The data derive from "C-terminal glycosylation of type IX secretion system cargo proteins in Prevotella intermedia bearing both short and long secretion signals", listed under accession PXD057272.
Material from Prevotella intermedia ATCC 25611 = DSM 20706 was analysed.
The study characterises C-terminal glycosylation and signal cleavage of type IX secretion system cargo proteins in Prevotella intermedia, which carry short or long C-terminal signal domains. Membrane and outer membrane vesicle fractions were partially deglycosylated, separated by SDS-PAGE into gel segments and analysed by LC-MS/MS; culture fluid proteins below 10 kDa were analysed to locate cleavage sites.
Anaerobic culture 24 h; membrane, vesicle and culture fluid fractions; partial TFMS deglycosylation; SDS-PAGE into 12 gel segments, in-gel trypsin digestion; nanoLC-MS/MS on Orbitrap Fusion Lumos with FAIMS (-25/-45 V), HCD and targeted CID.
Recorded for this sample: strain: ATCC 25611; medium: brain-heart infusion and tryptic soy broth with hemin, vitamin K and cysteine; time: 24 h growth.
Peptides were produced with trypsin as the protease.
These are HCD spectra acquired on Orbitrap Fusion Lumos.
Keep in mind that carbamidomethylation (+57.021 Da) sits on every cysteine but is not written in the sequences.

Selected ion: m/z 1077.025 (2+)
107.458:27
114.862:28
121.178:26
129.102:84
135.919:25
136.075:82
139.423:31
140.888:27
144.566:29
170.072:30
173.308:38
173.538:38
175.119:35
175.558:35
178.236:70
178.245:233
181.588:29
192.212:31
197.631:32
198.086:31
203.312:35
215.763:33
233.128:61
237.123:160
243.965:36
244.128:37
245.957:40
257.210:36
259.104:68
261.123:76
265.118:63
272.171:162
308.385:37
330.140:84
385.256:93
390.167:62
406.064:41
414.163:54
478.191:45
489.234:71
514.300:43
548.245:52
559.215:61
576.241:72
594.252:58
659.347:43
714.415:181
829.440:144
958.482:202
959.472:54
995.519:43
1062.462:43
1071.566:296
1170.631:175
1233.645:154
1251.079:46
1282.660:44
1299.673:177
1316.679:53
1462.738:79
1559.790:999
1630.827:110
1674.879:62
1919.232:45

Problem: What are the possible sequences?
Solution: TYSGNAPYEVIEDSLELPR
Conf.: 99%

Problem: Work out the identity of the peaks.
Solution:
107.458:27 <?>
114.862:28 <?>
121.178:26 <?>
129.102:84 <?>
135.919:25 <?>
136.075:82 <imm Y>
139.423:31 <?>
140.888:27 <?>
144.566:29 <?>
170.072:30 <?>
173.308:38 <?>
173.538:38 <?>
175.119:35 <y1>
175.558:35 <?>
178.236:70 <?>
178.245:233 <?>
181.588:29 <?>
192.212:31 <?>
197.631:32 <?>
198.086:31 <?>
203.312:35 <?>
215.763:33 <?>
233.128:61 <internal-PY-CO>
237.123:160 <a2>
243.965:36 <?>
244.128:37 <?>
245.957:40 <?>
257.210:36 <?>
259.104:68 <internal-SGN>
261.123:76 <internal-PY>
265.118:63 <b2>
272.171:162 <y2>
308.385:37 <?>
330.140:84 <internal-SGNA>
385.256:93 <y3>
390.167:62 <internal-PYE>
406.064:41 <?>
414.163:54 <?>
478.191:45 <?>
489.234:71 <internal-PYEV>
514.300:43 <y4>
548.245:52 <?>
559.215:61 <?>
576.241:72 <b6-H2O>
594.252:58 <b6>
659.347:43 <?>
714.415:181 <y6>
829.440:144 <y7>
958.482:202 <y8>
959.472:54 <?>
995.519:43 <?>
1062.462:43 <?>
1071.566:296 <y9>
1170.631:175 <y10>
1233.645:154 <?>
1251.079:46 <?>
1282.660:44 <y11-NH3>
1299.673:177 <y11>
1316.679:53 <?>
1462.738:79 <y12>
1559.790:999 <y13>
1630.827:110 <y14>
1674.879:62 <?>
1919.232:45 <?>

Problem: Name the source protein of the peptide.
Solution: Alpha-2-macroglobulin domain-containing protein (PI172_0836, A0AAD1BH40), residues 343 to 361 (shared; other genes: 9).

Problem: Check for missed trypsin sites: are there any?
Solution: No missed sites.

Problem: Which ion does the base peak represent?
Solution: m/z 1559.790, ion y13, the last 13 residues (PYEVIEDSLELPR), charge 1+.

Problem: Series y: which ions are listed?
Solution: y1, y2, y3, y4, y6, y7, y8, y9, y10, y11, y12, y13 and y14.